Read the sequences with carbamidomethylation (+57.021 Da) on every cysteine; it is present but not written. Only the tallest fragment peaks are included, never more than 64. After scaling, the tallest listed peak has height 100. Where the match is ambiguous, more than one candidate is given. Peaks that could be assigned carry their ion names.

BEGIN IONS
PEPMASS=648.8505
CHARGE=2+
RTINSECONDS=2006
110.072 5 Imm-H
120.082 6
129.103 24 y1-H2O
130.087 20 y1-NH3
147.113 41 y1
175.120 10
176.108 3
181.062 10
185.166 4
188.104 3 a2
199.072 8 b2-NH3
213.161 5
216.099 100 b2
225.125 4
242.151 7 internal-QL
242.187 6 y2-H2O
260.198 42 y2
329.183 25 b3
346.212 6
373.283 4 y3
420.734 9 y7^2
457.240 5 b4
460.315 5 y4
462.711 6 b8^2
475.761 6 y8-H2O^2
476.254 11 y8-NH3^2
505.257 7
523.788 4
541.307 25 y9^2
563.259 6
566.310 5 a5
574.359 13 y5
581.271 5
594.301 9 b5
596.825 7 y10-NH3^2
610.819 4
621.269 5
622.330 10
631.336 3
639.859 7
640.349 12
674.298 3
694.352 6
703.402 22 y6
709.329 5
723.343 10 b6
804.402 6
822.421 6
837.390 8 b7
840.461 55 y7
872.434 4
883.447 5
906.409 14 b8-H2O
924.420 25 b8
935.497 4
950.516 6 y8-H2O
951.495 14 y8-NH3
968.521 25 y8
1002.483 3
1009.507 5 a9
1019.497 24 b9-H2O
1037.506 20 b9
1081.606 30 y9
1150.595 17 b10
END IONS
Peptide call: SQLQHENSILK 0.99
Modified residues: none
Chemical formula: C55H93N17O19
Calculated monoisotopic mass: 1295.6834 Da
Explained intensity: 81%
Bonds covered: 9 of 10
From protein: Dynactin subunit 1 (DCTN1, Q14203)
Protein positions: 1105-1115
Order taken from the database: S1-Q2

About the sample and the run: The sample comes from Homo sapiens. Method used for fragmentation: HCD.